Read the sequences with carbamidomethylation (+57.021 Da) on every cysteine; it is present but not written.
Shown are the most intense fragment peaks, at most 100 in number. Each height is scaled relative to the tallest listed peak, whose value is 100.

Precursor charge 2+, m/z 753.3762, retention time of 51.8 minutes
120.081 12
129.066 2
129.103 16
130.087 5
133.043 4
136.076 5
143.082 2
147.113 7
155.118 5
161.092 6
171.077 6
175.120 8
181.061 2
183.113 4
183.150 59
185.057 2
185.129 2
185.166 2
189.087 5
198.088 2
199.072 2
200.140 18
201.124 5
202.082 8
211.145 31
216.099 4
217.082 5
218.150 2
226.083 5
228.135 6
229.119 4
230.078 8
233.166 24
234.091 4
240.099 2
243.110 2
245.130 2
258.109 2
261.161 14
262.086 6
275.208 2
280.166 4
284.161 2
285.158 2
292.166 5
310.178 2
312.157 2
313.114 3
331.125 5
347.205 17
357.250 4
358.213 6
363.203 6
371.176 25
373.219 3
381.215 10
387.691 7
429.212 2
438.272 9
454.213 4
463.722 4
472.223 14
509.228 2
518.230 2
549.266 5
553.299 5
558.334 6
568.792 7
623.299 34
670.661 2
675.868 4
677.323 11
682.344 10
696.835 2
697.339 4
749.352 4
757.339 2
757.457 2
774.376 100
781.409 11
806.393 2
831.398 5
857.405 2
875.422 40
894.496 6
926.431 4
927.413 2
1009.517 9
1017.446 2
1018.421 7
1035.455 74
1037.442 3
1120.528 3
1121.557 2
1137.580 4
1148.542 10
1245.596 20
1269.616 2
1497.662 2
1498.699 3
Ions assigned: {"175.120": "y1 +R", "347.205": "y3 +TA", "549.266": "y5 +SD", "677.323": "y7 +GA", "774.376": "y8 +P", "387.691": "y8^2", "875.422": "y9 +T", "1035.455": "y10 +C", "518.230": "y10^2", "1148.542": "y11 +I", "1245.596": "y12 +P", "623.299": "y12^2", "696.835": "y13^2 +F", "261.161": "b2 +LF", "358.213": "b3 +P", "857.405": "y9-H2O", "429.212": "y9-H2O^2", "1017.446": "y10-H2O", "1018.421": "y10-NH3", "509.228": "y10-H2O^2", "233.166": "a2", "129.066": "GA internal", "183.150": "PI-CO internal", "189.087": "DT-CO internal", "198.088": "GAS-H2O internal", "199.072": "DT-H2O internal", "211.145": "PI internal", "216.099": "GAS internal", "217.082": "DT internal", "234.091": "CT-CO internal", "245.130": "FP internal", "262.086": "CT internal", "331.125": "GASD internal", "371.176": "PIC internal", "472.223": "PICT internal", "120.081": "imm F", "133.043": "imm C(cam)"}
Proposed sequence: LFPICTPGASDTAR (0.99)
Calculated monoisotopic mass: 1504.7344 Da; Precursor mass error: +2.3 ppm; Bonds covered: 10 of 13

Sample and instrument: Taxon: Mycobacterium tuberculosis TBR27. Conditions of this sample: material: inner membrane domain fraction; medium: Middlebrook 7H9 with OADC. Protease for the digest: trypsin. Note that the instrument was Q Exactive.